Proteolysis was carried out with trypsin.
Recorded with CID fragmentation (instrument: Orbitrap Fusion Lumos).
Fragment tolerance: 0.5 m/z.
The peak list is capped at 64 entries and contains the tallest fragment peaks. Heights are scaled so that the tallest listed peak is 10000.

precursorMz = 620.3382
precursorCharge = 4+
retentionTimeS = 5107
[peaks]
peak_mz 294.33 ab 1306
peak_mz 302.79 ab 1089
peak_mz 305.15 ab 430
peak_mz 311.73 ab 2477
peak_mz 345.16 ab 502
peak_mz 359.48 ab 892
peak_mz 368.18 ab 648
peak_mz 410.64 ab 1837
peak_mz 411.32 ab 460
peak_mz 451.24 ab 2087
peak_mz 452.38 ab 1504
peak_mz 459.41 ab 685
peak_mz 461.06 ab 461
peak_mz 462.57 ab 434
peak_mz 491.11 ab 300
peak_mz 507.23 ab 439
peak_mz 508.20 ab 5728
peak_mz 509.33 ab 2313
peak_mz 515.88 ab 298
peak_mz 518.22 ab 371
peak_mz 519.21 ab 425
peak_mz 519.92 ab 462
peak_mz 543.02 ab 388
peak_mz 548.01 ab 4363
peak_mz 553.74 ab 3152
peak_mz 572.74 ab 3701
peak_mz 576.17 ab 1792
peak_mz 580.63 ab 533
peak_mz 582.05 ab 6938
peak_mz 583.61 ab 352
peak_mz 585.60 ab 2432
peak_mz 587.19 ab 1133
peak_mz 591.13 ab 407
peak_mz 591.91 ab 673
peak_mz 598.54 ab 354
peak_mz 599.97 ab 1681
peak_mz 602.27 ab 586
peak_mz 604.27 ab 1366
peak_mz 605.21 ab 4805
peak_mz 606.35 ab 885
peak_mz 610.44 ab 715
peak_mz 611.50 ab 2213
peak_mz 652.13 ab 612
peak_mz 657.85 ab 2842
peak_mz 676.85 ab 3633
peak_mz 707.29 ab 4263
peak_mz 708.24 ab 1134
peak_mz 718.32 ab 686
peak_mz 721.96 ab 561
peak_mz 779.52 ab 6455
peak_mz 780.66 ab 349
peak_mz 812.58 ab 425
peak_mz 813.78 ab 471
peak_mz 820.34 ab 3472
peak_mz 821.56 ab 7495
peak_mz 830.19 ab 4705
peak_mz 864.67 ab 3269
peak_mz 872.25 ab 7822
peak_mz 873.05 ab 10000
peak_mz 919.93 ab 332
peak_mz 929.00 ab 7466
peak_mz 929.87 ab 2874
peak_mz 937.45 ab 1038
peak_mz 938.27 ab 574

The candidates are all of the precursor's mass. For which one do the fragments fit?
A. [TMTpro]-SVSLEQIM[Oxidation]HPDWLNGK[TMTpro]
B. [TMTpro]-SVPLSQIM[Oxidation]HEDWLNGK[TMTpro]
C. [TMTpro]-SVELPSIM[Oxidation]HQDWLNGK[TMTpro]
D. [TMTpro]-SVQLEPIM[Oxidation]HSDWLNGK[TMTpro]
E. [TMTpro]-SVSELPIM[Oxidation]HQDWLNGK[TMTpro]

Option E, [TMTpro]-SVSELPIM[Oxidation]HQDWLNGK[TMTpro]. b and y ions matched in the spectrum: 14 for A, 14 for B, 15 for C, 12 for D and 17 for E.

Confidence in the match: very high
Identified fragments: 872.25 -> b_12++; 929.00 -> b_13++; 779.52 -> b_11++; 508.20 -> y_2+; 830.19 -> y_11++; 707.29 -> b_4+; 820.34 -> b_5+; 553.74 -> y_11+++; 657.85 -> b_9++; 311.73 -> y_3++; 509.33 -> y_2+ iso1; 451.24 -> y_1+; 604.27 -> y_3-H2O+; 708.24 -> b_4+ iso1; 718.32 -> y_4-NH3+; 721.96 -> b_10++